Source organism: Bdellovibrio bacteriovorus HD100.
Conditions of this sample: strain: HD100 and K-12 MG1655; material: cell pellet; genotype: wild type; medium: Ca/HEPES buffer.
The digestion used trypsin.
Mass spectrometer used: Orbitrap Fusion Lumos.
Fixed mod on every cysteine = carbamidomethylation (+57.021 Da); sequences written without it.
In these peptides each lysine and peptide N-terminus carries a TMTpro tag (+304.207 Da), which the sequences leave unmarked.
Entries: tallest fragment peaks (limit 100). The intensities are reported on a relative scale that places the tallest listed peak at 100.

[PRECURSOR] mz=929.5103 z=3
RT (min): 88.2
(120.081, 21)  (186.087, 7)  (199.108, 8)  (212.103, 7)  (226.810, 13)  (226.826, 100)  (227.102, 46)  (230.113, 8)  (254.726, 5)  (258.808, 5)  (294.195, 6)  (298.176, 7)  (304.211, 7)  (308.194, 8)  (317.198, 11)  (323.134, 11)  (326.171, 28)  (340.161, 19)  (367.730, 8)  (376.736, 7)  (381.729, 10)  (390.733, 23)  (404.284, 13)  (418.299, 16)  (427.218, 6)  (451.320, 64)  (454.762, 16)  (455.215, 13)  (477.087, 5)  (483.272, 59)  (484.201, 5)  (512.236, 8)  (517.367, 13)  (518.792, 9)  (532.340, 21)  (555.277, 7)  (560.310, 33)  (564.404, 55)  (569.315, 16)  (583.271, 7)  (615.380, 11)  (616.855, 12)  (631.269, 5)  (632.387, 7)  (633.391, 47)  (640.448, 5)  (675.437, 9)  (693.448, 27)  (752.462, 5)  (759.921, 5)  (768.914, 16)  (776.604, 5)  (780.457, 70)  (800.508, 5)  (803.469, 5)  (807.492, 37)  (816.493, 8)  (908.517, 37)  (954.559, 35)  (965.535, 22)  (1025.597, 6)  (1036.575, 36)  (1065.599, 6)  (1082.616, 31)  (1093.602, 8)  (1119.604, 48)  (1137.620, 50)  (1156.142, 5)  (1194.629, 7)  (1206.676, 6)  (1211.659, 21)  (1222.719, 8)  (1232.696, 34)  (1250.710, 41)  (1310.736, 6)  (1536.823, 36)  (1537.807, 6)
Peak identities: y1 +K = 451.320; y2 +L = 564.404; y3 +E = 693.448; y4 +N = 807.492; y5 +F = 954.559; y6 +A = 1025.597; y7 +G = 1082.616; y8 +E = 1211.659; y9 +V = 1310.736; y11 +PE = 1536.823; y11^2+ = 768.914; b1 +I = 418.299; b2 +N = 532.340; b3 +T = 633.391; b4 +F = 780.457; b5 +Q = 908.517; b6 +G = 965.535; b7 +A = 1036.575; b8 +T = 1137.620; b9 +L = 1250.710; y3-H2O = 675.437; y7-NH3 = 1065.599; y8-NH3 = 1194.629; b3-H2O = 615.380; b8-H2O = 1119.604; b9-H2O = 1232.696; a4 = 752.462; a9 = 1222.719; int. QG = 186.087; int. PE-CO = 199.108; int. GAT-H2O = 212.103; int. PE = 227.102; int. GAT = 230.113; int. PEV = 326.171; int. PEVE = 455.215; int. PEVEG = 512.236; int. PEVEGA = 583.271; F immonium = 120.081
First choice: INTFQGATLPEVEGAFNELK
How sure: 0.99
Chemical formula: C114[13C]14H202N26[15N]4O38; Matched intensity: 66%; Protein's organism: Bdellovibrio bacteriovorus; Neutral mass: 2785.509 Da; Order not shown by the fragments: P10-E11